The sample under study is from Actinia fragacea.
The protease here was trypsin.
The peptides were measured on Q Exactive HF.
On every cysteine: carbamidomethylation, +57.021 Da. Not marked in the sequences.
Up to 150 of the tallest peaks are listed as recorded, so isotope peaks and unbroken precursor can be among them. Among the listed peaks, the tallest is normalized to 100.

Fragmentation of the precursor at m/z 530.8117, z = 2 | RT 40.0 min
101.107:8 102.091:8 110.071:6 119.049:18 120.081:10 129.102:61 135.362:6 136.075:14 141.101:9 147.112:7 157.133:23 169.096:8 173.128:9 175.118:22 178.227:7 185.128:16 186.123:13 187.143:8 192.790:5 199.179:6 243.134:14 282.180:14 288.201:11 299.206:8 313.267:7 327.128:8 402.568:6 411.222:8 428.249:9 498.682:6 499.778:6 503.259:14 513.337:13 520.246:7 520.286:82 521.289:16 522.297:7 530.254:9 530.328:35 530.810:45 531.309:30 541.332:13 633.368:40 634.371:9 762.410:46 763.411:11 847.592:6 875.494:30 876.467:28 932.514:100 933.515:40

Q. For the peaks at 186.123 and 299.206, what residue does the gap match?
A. The difference is 113.083, which corresponds to leucine or isoleucine (L/I), residue mass 113.084.

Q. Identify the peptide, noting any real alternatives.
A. {"KGLEIPTFR": 0.99}

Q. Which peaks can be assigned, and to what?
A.
- a(1), 101.11
- Imm-F, 120.08
- b(2)-NH3, 169.10
- y(1), 175.12
- b(2), 186.12
- internal-LE, 243.13
- b(3)-NH3, 282.18
- b(3), 299.21
- b(4)-NH3, 411.22
- b(4), 428.25
- y(4)-NH3, 503.26
- a(5), 513.34
- y(4), 520.29
- y(4) isotope, 521.29
- y(4) 2nd isotope, 522.30
- parent 2+, 530.81
- parent 2+ isotope, 531.31
- b(5), 541.33
- y(5), 633.37
- y(5) isotope, 634.37
- y(6), 762.41
- y(6) isotope, 763.41
- y(7), 875.49
- y(8), 932.51
- y(8) isotope, 933.52